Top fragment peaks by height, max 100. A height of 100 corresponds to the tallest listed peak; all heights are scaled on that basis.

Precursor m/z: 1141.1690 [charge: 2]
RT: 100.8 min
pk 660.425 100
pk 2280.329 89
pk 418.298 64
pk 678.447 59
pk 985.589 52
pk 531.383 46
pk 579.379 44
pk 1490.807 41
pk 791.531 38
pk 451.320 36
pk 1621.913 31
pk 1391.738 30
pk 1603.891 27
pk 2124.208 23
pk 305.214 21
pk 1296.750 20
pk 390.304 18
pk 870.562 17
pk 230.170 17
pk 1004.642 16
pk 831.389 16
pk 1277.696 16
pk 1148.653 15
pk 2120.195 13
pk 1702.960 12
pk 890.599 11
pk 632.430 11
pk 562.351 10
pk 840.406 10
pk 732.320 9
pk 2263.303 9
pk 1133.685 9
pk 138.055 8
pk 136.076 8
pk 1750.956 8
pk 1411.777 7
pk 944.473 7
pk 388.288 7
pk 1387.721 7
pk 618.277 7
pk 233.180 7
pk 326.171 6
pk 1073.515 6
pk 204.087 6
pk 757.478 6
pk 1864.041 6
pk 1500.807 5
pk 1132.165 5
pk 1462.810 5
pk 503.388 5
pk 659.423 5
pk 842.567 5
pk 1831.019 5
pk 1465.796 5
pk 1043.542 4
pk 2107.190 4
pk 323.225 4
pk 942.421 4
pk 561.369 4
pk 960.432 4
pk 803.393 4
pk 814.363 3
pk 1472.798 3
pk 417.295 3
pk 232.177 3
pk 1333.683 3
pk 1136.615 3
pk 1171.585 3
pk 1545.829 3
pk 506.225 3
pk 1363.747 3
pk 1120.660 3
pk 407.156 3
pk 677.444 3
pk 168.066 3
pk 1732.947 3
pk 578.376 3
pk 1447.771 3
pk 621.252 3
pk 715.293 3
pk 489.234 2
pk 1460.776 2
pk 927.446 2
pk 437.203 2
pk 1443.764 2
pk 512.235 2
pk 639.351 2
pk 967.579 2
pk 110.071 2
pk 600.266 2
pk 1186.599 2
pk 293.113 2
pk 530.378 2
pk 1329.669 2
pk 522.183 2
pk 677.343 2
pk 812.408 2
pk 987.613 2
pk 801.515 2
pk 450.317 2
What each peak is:
imm(Y): 136.08
YE internal: 293.11
intact tag: 305.21
PLD internal: 326.17
a(1): 390.30
YEN internal: 407.16
b(1): 418.30
y(1): 451.32
PLDY internal: 489.23
a(2): 503.39
YENV internal: 506.23
DYEN internal: 522.18
b(2): 531.38
y(2)-H2O: 561.37
y(2)-NH3: 562.35
y(2): 579.38
PLDYE internal: 618.28
a(3): 632.43
b(3): 660.43
y(3): 678.45
PLDYEN internal: 732.32
b(4): 757.48
y(4): 791.53
a(5): 842.57
b(5): 870.56
y(5): 890.60
b(6)-H2O: 967.58
b(6): 985.59
y(6)-NH3: 987.61
y(6): 1004.64
a(7): 1120.66
prec-H2O 2+: 1132.17
y(7): 1133.69
b(7): 1148.65
b(8): 1277.70
y(8): 1296.75
a(9): 1363.75
b(9): 1391.74
y(9): 1411.78
a(10): 1462.81
b(10)-H2O: 1472.80
b(10): 1490.81
b(11): 1603.89
y(11): 1621.91
b(12): 1702.96
y(12)-H2O: 1732.95
y(12): 1750.96
b(13): 1831.02
y(13): 1864.04
Interpretation: (+304.21)-LIEPLDYENVIVQK(+304.21)
Match confidence: very strong, 99%
Modified residues: a TMTpro tag on the N-terminus and a TMTpro tag on K14 | Elemental formula: C93[13C]14H175N19[15N]4O30 | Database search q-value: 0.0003 | Taxon: Rattus norvegicus | Precursor neutral mass: 2280.323 Da | Stretches of unproven order: none

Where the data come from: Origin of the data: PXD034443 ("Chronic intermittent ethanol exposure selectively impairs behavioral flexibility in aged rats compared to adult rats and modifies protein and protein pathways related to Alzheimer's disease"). The sample was sourced from Rattus norvegicus. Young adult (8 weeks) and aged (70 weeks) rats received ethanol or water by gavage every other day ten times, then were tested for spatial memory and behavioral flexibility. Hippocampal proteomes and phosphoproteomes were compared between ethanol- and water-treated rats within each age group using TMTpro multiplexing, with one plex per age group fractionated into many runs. Conditions of this sample: material: hippocampus; time: young adult (8 weeks old at start); tmt mix: ethanol gavage and water gavage rats; fraction: 4. Protease used: trypsin. Spectra were acquired on Q Exactive HF.